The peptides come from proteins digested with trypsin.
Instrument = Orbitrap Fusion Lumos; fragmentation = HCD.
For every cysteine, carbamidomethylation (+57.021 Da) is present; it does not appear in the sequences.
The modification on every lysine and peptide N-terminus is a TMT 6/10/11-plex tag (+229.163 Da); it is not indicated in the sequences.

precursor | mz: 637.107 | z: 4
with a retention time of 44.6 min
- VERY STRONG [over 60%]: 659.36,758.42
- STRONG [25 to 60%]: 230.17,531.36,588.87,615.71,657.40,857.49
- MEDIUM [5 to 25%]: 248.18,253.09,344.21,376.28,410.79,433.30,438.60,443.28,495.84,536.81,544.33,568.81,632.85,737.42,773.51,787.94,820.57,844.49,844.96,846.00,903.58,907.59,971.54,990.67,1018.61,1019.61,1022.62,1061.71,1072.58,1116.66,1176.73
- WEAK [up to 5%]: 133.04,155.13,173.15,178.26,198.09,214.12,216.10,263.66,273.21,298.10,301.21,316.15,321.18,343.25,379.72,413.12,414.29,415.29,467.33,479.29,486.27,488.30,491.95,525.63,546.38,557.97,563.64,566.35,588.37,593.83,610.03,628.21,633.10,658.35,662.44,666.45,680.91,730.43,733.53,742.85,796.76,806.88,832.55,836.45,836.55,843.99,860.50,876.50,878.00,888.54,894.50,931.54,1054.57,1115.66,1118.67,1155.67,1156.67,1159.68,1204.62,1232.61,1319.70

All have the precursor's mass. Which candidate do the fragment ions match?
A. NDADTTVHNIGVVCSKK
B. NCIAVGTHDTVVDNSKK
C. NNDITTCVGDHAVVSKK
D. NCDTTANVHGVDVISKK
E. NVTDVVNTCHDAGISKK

Answer E: NVTDVVNTCHDAGISKK. Matched ions (b and y): 6 for A, 5 for B, 5 for C, 7 for D and 31 for E.

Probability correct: 99%
Interpreted peaks:
376.28: y1
733.53: y2
820.57: y3
410.79: y3(2+)
467.33: y4(2+)
990.67: y5
495.84: y5(2+)
1061.71: y6
531.36: y6(2+)
1176.73: y7
588.87: y7(2+)
657.40: y8(2+)
438.60: y8(3+)
737.42: y9(2+)
491.95: y9(3+)
787.94: y10(2+)
525.63: y10(3+)
844.96: y11(2+)
563.64: y11(3+)
894.50: y12(2+)
344.21: b1
443.28: b2
544.33: b3
659.36: b4
758.42: b5
857.49: b6
971.54: b7
1072.58: b8
1232.61: b9
742.85: b11(2+)
806.88: b13(2+)
836.45: y11-NH3(2+)
1054.57: b8-H2O
415.29: a2
730.43: a5
1204.62: a9
632.85: parent-NH3(4+)
198.09: internal-NT-H2O
214.12: internal-VN
216.10: internal-NT
253.09: internal-HD
298.10: internal-CH
316.15: internal-VTD
413.12: internal-CHD
133.04: imm C(cam)
230.17: whole tag
633.10: parent-NH3(4+) M+1